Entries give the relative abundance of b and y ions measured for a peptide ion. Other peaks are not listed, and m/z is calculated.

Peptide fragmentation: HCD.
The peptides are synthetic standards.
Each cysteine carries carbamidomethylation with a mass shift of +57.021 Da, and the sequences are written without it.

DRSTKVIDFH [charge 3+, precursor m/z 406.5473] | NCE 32
#1 156.077:100 <y1>
#2 272.135:8 <b2>
#3 294.659:1 <b5++>
#4 303.145:44 <y2>
#5 344.193:16 <b6++>
#6 359.167:6 <b3>
#7 418.172:27 <y3>
#8 460.215:20 <b4>
#9 531.256:27 <y4>
#10 588.310:53 <b5>
#11 630.325:7 <y5>
#12 687.378:5 <b6>

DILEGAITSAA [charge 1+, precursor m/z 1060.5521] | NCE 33
#1 161.092:3 <y2>
#2 229.118:30 <b2>
#3 248.124:5 <y3>
#4 342.202:29 <b3>
#5 349.172:5 <y4>
#6 462.256:3 <y5>
#7 471.245:14 <b4>
#8 528.266:24 <b5>
#9 599.304:100 <b6>
#10 712.388:13 <b7>
#11 813.435:6 <b8>
#12 945.525:2 <y10>

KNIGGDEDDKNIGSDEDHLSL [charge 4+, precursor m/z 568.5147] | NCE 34
#1 110.071:100 <immonium H>
#2 132.102:80 <y1>
#3 219.134:37 <y2>
#4 243.145:18 <b2>
#5 293.153:2 <b6++>
#6 332.218:2 <y3>
#7 356.229:41 <b3>
#8 358.168:6 <b10+++>
#9 413.251:14 <b4>
#10 414.690:2 <y7++>
#11 469.277:12 <y4>
#12 470.272:18 <b5>
#13 481.895:2 <b14+++>
#14 536.749:14 <b10++>
#15 584.304:16 <y5>
#16 585.299:57 <b6>
#17 593.770:80 <b11++>
#18 647.280:8 <b18+++>
#19 650.312:14 <b12++>
#20 678.823:8 <b13++>
#21 713.346:24 <y6>
#22 714.342:20 <b7>
#23 779.853:6 <b15++>
#24 828.373:16 <y7>
#25 829.369:18 <b8>
#26 901.887:14 <b17++>
#27 915.405:12 <y8>
#28 944.396:20 <b9>
#29 972.427:8 <y9>
#30 1072.491:14 <b10>

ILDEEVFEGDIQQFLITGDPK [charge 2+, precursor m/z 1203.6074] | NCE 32
#1 147.113:8 <y1>
#2 227.175:13 <b2>
#3 244.166:100 <y2>
#4 342.202:28 <b3>
#5 359.193:2 <y3>
#6 416.214:15 <y4>
#7 471.245:15 <b4>
#8 517.262:61 <y5>
#9 600.288:29 <b5>
#10 630.346:36 <y6>
#11 699.356:22 <b6>
#12 743.430:24 <y7>
#13 846.424:8 <b7>
#14 890.498:18 <y8>
#15 975.467:7 <b8>
#16 1018.557:12 <y9>
#17 1032.488:3 <b9>
#18 1146.615:16 <y10>
#19 1259.699:11 <y11>
#20 1374.726:9 <y12>
#21 1431.748:36 <y13>
#22 1560.790:20 <y14>
#23 1707.859:25 <y15>
#24 1806.927:7 <y16>
#25 1935.970:2 <y17>

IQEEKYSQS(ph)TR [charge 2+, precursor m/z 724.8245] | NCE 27
#1 175.119:23 <y1>
#2 242.150:100 <b2>
#3 276.167:82 <y2>
#4 371.193:46 <b3>
#5 443.165:19 <y3>
#6 500.235:40 <b4>
#7 604.253:43 <y9++>
#8 628.330:16 <b5>
#9 658.256:22 <y5>
#10 668.282:38 <y10++>
#11 791.393:37 <b6>
#12 821.319:66 <y6>
#13 878.425:10 <b7>
#14 949.414:34 <y7>
#15 1006.484:13 <b8>
#16 1078.456:28 <y8>
#17 1207.499:48 <y9>

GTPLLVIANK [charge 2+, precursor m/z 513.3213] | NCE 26
#1 147.113:2 <y1>
#2 159.076:5 <b2>
#3 261.156:1 <y2>
#4 332.193:2 <y3>
#5 369.213:2 <b4>
#6 434.287:100 <y8++>
#7 445.277:5 <y4>
#8 482.297:2 <b5>
#9 544.345:10 <y5>
#10 657.429:21 <y6>
#11 770.513:6 <y7>
#12 867.566:18 <y8>

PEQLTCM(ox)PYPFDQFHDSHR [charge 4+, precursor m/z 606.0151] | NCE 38
#1 175.119:74 <y1>
#2 227.103:35 <b2>
#3 326.152:7 <y5++>
#4 355.161:80 <b3>
#5 399.210:74 <y3>
#6 399.686:6 <y6++>
#7 468.245:30 <b4>
#8 514.237:38 <y4>
#9 521.228:23 <y8++>
#10 569.293:11 <b5>
#11 594.763:38 <y9++>
#12 643.289:100 <y10++>
#13 651.296:64 <y5>
#14 724.821:11 <y11++>
#15 729.324:20 <b6>
#16 798.364:51 <y6>
#17 876.359:10 <b7>
#18 926.423:21 <y7>
#19 1041.450:30 <y8>
#20 1188.518:20 <y9>
#21 1285.571:19 <y10>

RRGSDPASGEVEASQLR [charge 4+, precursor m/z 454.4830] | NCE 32
#1 175.119:6 <y1>
#2 252.150:1 <y4++>
#3 286.649:22 <b5++>
#4 288.203:6 <y2>
#5 370.694:3 <b7++>
#6 414.210:7 <b8++>
#7 416.262:6 <y3>
#8 442.720:16 <b9++>
#9 503.294:26 <y4>
#10 507.242:100 <b10++>
#11 556.776:18 <b11++>
#12 572.290:19 <b5>
#13 574.331:37 <y5>
#14 621.297:17 <b12++>
#15 703.373:24 <y6>
#16 802.442:2 <y7>